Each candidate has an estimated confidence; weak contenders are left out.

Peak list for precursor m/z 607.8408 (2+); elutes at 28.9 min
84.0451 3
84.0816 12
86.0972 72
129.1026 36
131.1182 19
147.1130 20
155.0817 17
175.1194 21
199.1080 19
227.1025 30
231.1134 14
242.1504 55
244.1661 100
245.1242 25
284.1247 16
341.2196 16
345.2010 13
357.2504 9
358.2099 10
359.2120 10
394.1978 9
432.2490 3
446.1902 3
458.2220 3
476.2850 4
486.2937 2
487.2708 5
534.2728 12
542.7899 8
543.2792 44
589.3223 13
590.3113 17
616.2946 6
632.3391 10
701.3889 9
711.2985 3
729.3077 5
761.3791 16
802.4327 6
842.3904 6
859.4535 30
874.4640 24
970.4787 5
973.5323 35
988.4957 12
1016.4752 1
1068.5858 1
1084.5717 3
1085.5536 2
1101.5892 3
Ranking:
* IQVLEAEREK (very high)
Error: +0.3 ppm
Intensity explained: 39%
Backbone bonds with an ion: 6 of 9
Protein's organism: Mus musculus
Measured neutral mass: 1213.667 Da
Peak labels: 147.1130 (y1) | 632.3391 (y5) | 761.3791 (y6) | 874.4640 (y7) | 973.5323 (y8) | 487.2708 (y8(2+)) | 1101.5892 (y9) | 242.1504 (b2) | 341.2196 (b3) | 129.1026 (y1-H2O) | 1084.5717 (y9-NH3) | 542.7899 (y9-NH3(2+)) | 84.0451 (imm. E-H2O) | 84.0816 (imm. K-NH3) | 86.0972 (imm. L/I)
Likely co-fragmented peptide: AGPEGTSQEIPK (2+, m/z 607.31): 244.1661 (y2) | 357.2504 (y3) | 486.2937 (y4) | 701.3889 (y6) | 802.4327 (y7) | 859.4535 (y8) | 988.4957 (y9) | 1085.5536 (y10)

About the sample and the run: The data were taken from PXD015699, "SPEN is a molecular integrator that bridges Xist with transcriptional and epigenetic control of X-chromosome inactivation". Origin (species): Mus musculus. The sample: material: nuclear extract; extract: GFP-trap immunoprecipitate. The proteins were cleaved with trypsin. Instrument: Q Exactive HF-X (fragmentation by HCD).